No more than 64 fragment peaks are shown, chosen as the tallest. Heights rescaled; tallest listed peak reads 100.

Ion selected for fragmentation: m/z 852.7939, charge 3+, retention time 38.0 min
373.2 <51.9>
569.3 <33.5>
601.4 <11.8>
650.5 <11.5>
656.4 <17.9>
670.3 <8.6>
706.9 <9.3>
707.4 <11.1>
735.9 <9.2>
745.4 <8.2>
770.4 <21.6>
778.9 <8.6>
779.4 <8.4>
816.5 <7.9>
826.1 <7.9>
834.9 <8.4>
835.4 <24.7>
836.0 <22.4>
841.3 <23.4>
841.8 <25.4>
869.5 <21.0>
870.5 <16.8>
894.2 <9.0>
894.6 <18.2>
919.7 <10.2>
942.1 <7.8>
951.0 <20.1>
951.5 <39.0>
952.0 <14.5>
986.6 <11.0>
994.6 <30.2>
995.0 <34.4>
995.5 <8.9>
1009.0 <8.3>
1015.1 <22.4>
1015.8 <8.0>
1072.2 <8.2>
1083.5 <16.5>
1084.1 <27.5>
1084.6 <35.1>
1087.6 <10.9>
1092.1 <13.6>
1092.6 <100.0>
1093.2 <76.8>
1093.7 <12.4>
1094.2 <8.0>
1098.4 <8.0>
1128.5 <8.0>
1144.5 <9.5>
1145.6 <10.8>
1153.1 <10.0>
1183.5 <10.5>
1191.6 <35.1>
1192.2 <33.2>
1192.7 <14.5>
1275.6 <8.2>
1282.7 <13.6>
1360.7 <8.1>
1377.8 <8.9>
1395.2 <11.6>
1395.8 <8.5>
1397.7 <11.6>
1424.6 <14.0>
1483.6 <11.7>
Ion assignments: y3 (373.2) | y5 (569.3) | y6 (656.4) | y7 (770.4) | y8 (869.5) | y10 (1087.6) | y11 (1144.5) | b12 2+ (650.5) | b13 2+ (706.9) | b14 2+ (735.9) | b15 2+ (778.9) | b17 2+ (894.2) | b18 2+ (951.0) | b19 2+ (995.0) | b21 2+ (1092.6) | b23 2+ (1191.6) | b13-NH3 (1395.8) | b16-H2O 2+ (835.4) | b18-H2O 2+ (942.1)
Best match: QYAKPVIVATEVLGSMVNSPVPTR
Confidence: 90%
Mass error: -7.1 ppm
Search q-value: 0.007
Protein: Pyruvate kinase (Blon_1745, B7GSZ0)
Protein's organism: Bifidobacterium longum
Order not shown by the fragments: Q1-V12, P20-V21, P22-T23

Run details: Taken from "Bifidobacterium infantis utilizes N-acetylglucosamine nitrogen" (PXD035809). Species in the dataset: Bifidobacterium longum subsp. infantis and Bifidobacterium longum subsp. infantis ATCC 15697 = JCM 1222 = DSM 20088. The study tests whether Bifidobacterium longum subsp. infantis can use the nitrogen in N-acetylglucosamine (NAG), an amino sugar residue of human milk oligosaccharides, as a nitrogen source. The type strain was grown in modified MRS with complex nitrogen, L-cysteine only, or L-cysteine plus NAG, in triplicate. Some cultures carried 15N-labeled NAG or 15N-labeled L-cysteine so that incorporation into the proteome could be tracked and compared. Peptides were generated by digestion with trypsin. Note that the instrument was Orbitrap Fusion. Fragment masses are of low resolution, good to about 0.5 m/z.